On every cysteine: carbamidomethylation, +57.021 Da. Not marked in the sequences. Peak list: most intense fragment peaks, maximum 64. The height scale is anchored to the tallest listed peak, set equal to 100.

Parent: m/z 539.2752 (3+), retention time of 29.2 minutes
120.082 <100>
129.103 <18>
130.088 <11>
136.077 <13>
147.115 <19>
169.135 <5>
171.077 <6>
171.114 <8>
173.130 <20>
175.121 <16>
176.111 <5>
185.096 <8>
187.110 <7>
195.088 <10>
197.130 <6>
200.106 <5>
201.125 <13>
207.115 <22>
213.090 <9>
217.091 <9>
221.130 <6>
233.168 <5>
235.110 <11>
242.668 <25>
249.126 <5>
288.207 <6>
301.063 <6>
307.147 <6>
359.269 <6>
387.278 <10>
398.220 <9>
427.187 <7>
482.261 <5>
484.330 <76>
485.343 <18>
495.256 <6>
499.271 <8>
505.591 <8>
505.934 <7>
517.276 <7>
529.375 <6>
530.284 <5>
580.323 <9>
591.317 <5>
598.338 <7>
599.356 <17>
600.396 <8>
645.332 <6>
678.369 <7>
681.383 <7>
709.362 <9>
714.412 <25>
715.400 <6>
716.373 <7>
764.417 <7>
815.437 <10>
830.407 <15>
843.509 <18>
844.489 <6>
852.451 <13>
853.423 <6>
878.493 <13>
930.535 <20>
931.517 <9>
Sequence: TPDVDVHGPDWHLK (tentative, 60%)
Ion assignments:
ion	m/z
y1	147.12
y1-H2O	129.10
y7	852.45
y1-NH3	130.09
a2	171.11
y8^2	495.26

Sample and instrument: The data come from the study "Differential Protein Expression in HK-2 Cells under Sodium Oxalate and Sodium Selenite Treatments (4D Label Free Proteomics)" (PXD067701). The sample material stems from Homo sapiens. The peptides come from proteins digested with trypsin. These are HCD spectra acquired on Q Exactive.